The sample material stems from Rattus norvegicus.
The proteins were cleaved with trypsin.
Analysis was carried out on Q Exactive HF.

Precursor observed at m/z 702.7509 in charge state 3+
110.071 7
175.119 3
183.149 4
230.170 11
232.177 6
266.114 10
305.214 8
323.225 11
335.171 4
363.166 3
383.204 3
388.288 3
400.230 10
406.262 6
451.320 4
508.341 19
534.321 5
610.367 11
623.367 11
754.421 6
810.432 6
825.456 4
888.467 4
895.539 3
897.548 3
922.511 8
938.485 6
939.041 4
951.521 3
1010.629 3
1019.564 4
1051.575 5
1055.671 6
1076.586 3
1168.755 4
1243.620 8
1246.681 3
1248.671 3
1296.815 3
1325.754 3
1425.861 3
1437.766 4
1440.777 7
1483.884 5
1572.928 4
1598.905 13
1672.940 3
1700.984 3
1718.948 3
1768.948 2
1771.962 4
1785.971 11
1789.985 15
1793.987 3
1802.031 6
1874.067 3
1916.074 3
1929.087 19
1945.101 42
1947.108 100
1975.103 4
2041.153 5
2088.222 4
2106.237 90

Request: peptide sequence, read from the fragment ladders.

The precursor, m/z 702.7509 with charge state 3+, has neutral mass 2105.231 Da.

y series read C-terminus first; origin at water plus a proton (19.018):
y1 451.320: +432.302 = K(+304.21)
y2 508.341: +57.021 = G
y3 623.367: +115.026 = D
y4 1055.671: +432.304 = K(+304.21)
y5 1168.755: +113.084 = L/I
y6 1296.815: +128.060 = Q
y7 1425.861: +129.046 = E
y8 1572.928: +147.067 = F
y9 1700.984: +128.056 = Q
Subtracting the last y ion from MH+: 405.25 = T with the terminal +304.21

b series, N-terminal residue first, counted from a proton (1.007):
b1 406.262: +405.255 = T with the terminal +304.21
b2 534.321: +128.059 = Q
b4 810.432: +276.111 = a gap, perhaps E + F
b5 938.485: +128.053 = Q
b6 1051.575: +113.090 = L/I
b7 1483.884: +432.309 = K(+304.21)
b8 1598.905: +115.021 = D
Going from the last b ion to the whole peptide (MH+ minus water): 489.32 = a gap, perhaps G + K(+304.21)

The sequence assigned to this spectrum is [TMTpro]-TQFEQLK[TMTpro]DGK[TMTpro], and its computed mass is 2105.230 Da. Note that the steps do not separate L from I.

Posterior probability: 99%
Ion assignments:
mz,ion
305.214,cleaved tag
406.262,b1
451.320,y1
508.341,y2
534.321,b2
623.367,y3
810.432,b4
938.485,b5
1051.575,b6
1055.671,y4
1168.755,y5
1296.815,y6
1425.861,y7
1483.884,b7
1572.928,y8
1598.905,b8
1700.984,y9
2106.237,precursor